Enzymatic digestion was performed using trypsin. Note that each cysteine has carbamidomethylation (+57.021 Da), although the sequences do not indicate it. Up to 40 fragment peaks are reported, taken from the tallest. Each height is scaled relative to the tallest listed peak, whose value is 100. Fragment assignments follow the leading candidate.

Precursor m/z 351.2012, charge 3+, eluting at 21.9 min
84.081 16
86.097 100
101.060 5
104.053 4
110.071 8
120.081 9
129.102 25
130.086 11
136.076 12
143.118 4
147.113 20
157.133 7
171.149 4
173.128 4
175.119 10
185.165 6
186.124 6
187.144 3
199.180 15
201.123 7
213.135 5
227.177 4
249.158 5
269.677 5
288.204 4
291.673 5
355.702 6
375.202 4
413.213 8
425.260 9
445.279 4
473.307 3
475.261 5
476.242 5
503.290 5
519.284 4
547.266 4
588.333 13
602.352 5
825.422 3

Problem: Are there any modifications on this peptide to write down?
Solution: No modifications to list.

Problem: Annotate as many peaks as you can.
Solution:
  147.113 y1 +K
  445.279 y5
  291.673 y6++ +H
  355.702 y8++ +GA
  825.422 y9 +D
  413.213 y9++
  227.177 b2 +II
  375.202 b8++
  129.102 y1-H2O
  130.086 y1-NH3
  199.180 a2
  84.081 immonium K-NH3
  86.097 immonium L/I
  110.071 immonium H

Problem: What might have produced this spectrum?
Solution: IIDGAHAAGVK
Confidence: firm

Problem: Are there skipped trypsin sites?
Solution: Count: 0.

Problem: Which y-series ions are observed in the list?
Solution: y1, y5, y6, y8 and y9.

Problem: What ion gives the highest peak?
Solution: You are looking at immonium L/I at m/z 86.097, which corresponds to the immonium ion of leucine or isoleucine.